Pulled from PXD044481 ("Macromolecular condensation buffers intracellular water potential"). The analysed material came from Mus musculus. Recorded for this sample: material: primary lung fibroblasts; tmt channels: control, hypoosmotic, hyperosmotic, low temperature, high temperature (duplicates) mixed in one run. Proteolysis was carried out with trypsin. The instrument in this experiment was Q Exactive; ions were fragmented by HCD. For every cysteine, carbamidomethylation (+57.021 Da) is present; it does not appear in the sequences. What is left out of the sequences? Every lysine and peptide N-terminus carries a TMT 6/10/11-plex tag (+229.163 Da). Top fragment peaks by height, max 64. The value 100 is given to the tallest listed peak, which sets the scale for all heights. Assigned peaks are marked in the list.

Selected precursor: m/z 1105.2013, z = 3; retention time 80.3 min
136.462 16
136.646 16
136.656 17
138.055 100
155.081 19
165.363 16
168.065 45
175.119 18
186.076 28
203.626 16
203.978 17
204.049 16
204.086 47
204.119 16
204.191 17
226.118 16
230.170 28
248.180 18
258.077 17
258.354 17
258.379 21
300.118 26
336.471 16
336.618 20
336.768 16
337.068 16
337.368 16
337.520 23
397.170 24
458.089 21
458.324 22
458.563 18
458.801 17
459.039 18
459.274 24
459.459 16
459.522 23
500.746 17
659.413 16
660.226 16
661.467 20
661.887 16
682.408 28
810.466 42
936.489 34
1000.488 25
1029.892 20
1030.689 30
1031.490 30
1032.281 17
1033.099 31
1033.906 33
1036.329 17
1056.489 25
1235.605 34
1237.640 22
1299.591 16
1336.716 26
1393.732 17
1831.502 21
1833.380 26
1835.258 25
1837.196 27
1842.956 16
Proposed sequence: unknown